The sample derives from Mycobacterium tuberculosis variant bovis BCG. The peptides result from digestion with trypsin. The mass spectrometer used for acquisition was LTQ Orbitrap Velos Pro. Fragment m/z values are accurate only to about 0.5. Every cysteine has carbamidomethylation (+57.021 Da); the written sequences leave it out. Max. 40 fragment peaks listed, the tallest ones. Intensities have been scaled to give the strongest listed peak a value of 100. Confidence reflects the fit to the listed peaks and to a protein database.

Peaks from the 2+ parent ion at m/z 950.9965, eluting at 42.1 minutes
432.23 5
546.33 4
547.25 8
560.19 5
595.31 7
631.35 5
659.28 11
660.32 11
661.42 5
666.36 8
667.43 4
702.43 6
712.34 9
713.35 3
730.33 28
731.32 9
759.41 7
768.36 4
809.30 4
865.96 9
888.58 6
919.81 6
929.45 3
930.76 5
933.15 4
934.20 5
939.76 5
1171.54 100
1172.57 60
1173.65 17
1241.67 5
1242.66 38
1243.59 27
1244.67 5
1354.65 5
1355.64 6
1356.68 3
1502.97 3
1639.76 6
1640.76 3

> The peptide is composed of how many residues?
A total of 17 residues.

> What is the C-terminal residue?
Arginine (R).

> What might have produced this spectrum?
* AVLDM(+15.99)LAPWEVLDAVSR, probability 0.99

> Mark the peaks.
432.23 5 y4+
546.33 4 b5+
547.25 8 y5+
560.19 5 ?
595.31 7 ?
631.35 5 a6+
659.28 11 b6+
660.32 11 y6+
661.42 5 y6+ M+1
666.36 8 ?
667.43 4 ?
702.43 6 a7+
712.34 9 b7-H2O+
713.35 3 ?
730.33 28 b7+
731.32 9 b7+ M+1
759.41 7 y7+
768.36 4 ?
809.30 4 ?
865.96 9 y15++
888.58 6 y8+
919.81 6 ?
929.45 3 ?
930.76 5 ?
933.15 4 ?
934.20 5 ?
939.76 5 ?
1171.54 100 y10+
1172.57 60 y10+ M+1
1173.65 17 ?
1241.67 5 b11+
1242.66 38 y11+
1243.59 27 y11+ M+1
1244.67 5 ?
1354.65 5 b12+
1355.64 6 y12+
1356.68 3 y12+ M+1
1502.97 3 ?
1639.76 6 b15+
1640.76 3 b15+ M+1

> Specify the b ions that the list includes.
b5, b6, b7, b11, b12 and b15.

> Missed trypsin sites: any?
The peptide contains none.

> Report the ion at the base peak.
The peak at m/z 1171.54 is assigned to y10+, which represents the last 10 residues (PWEVLDAVSR), charge 1+.